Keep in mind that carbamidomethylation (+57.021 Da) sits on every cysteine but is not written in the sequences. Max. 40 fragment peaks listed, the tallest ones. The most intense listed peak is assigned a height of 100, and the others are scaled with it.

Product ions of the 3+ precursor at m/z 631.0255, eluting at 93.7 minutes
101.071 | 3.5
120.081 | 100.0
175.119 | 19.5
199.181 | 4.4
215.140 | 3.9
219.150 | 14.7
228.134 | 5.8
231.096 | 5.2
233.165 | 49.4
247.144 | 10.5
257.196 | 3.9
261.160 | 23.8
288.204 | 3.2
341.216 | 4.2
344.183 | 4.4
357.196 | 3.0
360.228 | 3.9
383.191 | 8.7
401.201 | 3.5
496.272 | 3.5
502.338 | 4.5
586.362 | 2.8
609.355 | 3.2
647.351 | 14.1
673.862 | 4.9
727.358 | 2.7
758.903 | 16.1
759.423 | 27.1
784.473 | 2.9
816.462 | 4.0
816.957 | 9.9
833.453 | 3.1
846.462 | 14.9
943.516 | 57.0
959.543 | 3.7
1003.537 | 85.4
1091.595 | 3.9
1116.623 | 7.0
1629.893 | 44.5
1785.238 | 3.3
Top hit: FVLLNLTFPSQETIIR (very strong, 99%)
Chemical formula: C89H143N21O24
Theoretical neutral mass: 1890.0615 Da
Matched intensity: 48%
Neutral mass: 1890.055 Da
Peak annotations:
175.119,y1
288.204,y2
502.338,y4
759.423,y6
846.462,y7
943.516,y8
247.144,b2
360.228,b3
784.473,b7-NH3
219.150,a2
215.140,int LT
228.134,int LN
231.096,int ET
341.216,int LLN
344.183,int ETI
101.071,immonium Q
120.081,immonium F

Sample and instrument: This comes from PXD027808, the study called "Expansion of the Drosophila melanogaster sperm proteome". The biological source of the sample is Drosophila melanogaster. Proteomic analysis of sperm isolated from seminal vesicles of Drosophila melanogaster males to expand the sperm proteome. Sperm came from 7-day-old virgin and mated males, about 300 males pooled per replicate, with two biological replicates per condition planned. The sample: strain: w1118; material: sperm from seminal vesicles; time: 7 days old; medium: cornmeal medium. enzyme=trypsin. The peptides were measured on Q Exactive.